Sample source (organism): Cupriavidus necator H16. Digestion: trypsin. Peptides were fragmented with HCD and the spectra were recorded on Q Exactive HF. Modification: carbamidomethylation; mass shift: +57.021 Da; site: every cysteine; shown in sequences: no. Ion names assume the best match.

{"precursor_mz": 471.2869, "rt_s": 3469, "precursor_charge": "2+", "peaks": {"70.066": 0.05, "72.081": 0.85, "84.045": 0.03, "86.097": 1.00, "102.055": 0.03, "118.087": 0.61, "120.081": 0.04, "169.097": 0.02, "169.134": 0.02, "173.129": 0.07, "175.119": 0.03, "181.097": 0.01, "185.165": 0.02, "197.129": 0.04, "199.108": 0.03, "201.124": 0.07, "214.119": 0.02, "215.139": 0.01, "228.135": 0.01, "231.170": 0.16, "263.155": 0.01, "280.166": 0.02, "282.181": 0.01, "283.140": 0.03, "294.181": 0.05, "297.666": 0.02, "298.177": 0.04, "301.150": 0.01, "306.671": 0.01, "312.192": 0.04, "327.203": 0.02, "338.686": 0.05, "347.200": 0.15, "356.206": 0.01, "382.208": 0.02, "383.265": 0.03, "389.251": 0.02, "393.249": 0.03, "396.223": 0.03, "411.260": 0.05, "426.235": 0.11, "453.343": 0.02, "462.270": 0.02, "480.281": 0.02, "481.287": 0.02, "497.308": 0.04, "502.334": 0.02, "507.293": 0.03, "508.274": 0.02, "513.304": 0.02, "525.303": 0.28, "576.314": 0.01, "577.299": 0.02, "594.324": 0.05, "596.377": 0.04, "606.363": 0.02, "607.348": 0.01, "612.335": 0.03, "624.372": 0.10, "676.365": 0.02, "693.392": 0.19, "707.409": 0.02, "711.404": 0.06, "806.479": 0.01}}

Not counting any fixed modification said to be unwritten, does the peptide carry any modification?
None.

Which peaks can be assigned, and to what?
118.087 y1 +V; 231.170 y2 +L; 197.129 b2 +VP; 298.177 b3 +T; 411.260 b4 +I; 525.303 b5 +N; 624.372 b6 +V; 711.404 b7 +S; 513.304 y5-H2O; 280.166 b3-H2O; 393.249 b4-H2O; 507.293 b5-H2O; 508.274 b5-NH3; 606.363 b6-H2O; 607.348 b6-NH3; 693.392 b7-H2O; 806.479 b8-H2O; 169.134 a2; 383.265 a4; 497.308 a5; 596.377 a6; 173.129 internal-SL-CO; 181.097 internal-PT-H2O; 199.108 internal-PT; 201.124 internal-SL; 214.119 internal-NV; 215.139 internal-TI; 228.135 internal-IN; 283.140 internal-NVS-H2O; 294.181 internal-PTI-H2O; 301.150 internal-NVS; 312.192 internal-PTI; 327.203 internal-INV; 426.235 internal-PTIN; 612.335 internal-PTINVS; 70.066 P immonium; 72.081 V immonium; 86.097 L/I immonium

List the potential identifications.
VPTINVSLV
ID confidence: firm, 98%
Other possibilities: none found

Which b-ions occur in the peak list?
b2, b3, b4, b5, b6 and b7.

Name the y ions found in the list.
y1 and y2.

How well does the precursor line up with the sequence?
Taking 471.2869 as the calculated m/z, the error equals -0.1 ppm.

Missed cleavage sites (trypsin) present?
No missed sites.